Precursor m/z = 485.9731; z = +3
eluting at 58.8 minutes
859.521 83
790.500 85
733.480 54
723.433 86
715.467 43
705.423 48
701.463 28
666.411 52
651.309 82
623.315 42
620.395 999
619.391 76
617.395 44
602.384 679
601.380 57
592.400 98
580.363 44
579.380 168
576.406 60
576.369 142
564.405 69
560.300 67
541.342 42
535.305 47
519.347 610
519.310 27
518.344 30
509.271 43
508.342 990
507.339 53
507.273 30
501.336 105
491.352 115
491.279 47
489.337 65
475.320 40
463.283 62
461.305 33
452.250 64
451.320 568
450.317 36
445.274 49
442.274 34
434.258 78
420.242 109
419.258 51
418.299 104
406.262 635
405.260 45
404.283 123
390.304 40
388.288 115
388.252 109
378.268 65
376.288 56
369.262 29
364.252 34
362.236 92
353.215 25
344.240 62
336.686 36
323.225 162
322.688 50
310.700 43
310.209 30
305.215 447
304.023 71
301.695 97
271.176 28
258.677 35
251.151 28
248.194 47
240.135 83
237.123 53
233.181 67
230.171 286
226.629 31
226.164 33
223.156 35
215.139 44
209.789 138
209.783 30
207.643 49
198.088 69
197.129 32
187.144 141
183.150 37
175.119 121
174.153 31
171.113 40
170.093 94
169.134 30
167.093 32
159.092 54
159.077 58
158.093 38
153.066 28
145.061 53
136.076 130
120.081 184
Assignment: (+304.21)-TLTIGSAGK(+304.21)
Conf.: uncertain, 50%
Alternatives: (+304.21)-TITIGSAGK(+304.21) [uncertain, 50%]
The I/L forms fit the peaks equally well.
What each peak is (best match):
451.320 y1
226.164 y1(2+)
508.342 y2
579.380 y3
666.411 y4
723.433 y5
406.262 b1
519.347 b2
620.395 b3
733.480 b4
790.500 b5
705.423 y5-H2O
353.215 y5-H2O(2+)
501.336 b2-H2O
602.384 b3-H2O
715.467 b4-H2O
859.521 b6-H2O
378.268 a1
491.352 a2
592.400 a3
145.061 internal-GS
159.077 internal-SA
171.113 internal-IG
187.144 internal-LT-CO
197.129 internal-LT-H2O
215.139 internal-LT
305.215 whole tag

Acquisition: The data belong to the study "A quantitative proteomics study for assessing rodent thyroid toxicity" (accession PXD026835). Material from Rattus norvegicus was analysed. Experimental condition: strain: Wistar (RjHan:WI), male; material: liver; fraction: 1. The digest was prepared with trypsin. Instrument = Q Exactive HF; fragmentation = HCD.